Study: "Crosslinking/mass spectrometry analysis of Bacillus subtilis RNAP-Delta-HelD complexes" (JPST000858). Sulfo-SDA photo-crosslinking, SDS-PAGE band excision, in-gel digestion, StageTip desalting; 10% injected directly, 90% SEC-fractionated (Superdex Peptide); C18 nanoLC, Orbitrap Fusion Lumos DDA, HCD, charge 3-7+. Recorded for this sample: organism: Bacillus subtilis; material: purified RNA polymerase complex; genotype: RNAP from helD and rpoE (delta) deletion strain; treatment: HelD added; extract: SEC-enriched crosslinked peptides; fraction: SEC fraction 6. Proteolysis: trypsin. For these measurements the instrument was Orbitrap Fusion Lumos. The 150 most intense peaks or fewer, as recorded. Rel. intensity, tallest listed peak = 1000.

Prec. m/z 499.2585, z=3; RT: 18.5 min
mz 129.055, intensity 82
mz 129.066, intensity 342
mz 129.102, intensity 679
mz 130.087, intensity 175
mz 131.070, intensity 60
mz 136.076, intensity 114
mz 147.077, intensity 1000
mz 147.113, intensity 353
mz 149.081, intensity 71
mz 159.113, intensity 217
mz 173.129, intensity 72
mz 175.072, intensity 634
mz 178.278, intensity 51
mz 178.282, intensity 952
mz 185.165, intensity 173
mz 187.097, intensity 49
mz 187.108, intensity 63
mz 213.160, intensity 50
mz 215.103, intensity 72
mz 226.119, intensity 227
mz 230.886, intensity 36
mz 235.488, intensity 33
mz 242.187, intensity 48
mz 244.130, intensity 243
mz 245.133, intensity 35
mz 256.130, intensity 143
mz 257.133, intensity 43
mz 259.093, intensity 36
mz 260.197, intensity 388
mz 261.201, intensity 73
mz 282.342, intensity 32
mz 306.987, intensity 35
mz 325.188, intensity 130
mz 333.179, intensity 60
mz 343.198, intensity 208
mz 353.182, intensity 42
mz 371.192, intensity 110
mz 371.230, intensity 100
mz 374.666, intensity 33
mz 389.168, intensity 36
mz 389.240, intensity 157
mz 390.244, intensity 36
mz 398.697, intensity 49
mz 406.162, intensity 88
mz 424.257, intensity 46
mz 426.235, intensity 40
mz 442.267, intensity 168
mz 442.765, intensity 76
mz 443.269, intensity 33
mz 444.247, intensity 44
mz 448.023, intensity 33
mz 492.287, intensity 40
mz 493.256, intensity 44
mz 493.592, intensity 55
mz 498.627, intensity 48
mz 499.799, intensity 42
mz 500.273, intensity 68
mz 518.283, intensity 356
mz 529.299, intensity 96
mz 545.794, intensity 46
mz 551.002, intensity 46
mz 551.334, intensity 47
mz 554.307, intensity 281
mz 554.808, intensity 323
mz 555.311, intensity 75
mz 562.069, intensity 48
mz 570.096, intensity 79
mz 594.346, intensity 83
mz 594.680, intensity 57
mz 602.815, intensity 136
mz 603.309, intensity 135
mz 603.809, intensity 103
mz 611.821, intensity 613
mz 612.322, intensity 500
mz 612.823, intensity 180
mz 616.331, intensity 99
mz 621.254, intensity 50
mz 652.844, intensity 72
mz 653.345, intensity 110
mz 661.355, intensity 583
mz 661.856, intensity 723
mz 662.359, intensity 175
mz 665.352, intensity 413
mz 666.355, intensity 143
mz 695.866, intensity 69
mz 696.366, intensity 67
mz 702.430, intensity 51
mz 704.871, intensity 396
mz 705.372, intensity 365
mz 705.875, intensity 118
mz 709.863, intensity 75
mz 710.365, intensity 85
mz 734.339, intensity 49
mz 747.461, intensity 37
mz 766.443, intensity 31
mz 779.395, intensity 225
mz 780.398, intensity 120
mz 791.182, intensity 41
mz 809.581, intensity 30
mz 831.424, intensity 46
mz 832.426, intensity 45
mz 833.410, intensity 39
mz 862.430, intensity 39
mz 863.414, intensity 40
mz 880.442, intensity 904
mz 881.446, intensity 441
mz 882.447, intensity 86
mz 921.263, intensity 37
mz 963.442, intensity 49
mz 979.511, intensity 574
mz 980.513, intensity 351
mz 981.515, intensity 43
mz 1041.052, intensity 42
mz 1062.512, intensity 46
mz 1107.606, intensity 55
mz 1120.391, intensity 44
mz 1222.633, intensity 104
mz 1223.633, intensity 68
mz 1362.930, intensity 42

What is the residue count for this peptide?
A total of 13 residues.

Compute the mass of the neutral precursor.
Mass (neutral) 1494.754 Da, computed as (m/z − 1.00728) × 3.

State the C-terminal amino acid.
It is lysine (K).

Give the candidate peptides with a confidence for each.
SSVDKVTNFEEIK (almost certain)

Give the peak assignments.
129.102,y1-H2O
130.087,y1-NH3
147.077,a2
147.113,y1
159.113,int. SV-CO
175.072,b2
187.108,int. SV
215.103,int. VD
242.187,y2-H2O
244.130,int. DK
245.133,int. DK iso1
256.130,b3-H2O
257.133,b3-H2O iso1
259.093,int. EE
260.197,y2
261.201,y2 iso1
333.179,y5++
343.198,int. VDK
371.230,y3-H2O
389.168,b4
389.240,y3
390.244,y3 iso1
406.162,int. FEE
442.267,int. VDKV
443.269,int. VDKV iso1
444.247,int. DKVT
493.256,p-H2O+++
493.592,p-H2O+++ iso1
500.273,y4-H2O
518.283,y4
545.794,y9-NH3++
554.307,y9++
554.808,y9++ iso1
555.311,y9++ iso2
602.815,y10-H2O++
603.309,y10-NH3++
603.809,y10-NH3++ iso1
611.821,y10++
612.322,y10++ iso1
612.823,y10++ iso2
616.331,b6
652.844,y11-NH3++
653.345,y11-NH3++ iso1
661.355,y11++
661.856,y11++ iso1
662.359,y11++ iso2
665.352,y5
666.355,y5 iso1
695.866,y12-H2O++
696.366,y12-H2O++ iso1
704.871,y12++
705.372,y12++ iso1
705.875,y12++ iso2
779.395,y6
780.398,y6 iso1
831.424,b8
832.426,b8 iso1
862.430,y7-H2O
863.414,y7-NH3
880.442,y7
881.446,y7 iso1
882.447,y7 iso2
979.511,y8
980.513,y8 iso1
981.515,y8 iso2
1107.606,y9
1222.633,y10
1223.633,y10 iso1

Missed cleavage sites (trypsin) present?
1 missed, following K5.

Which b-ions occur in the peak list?
b2, b4, b6 and b8.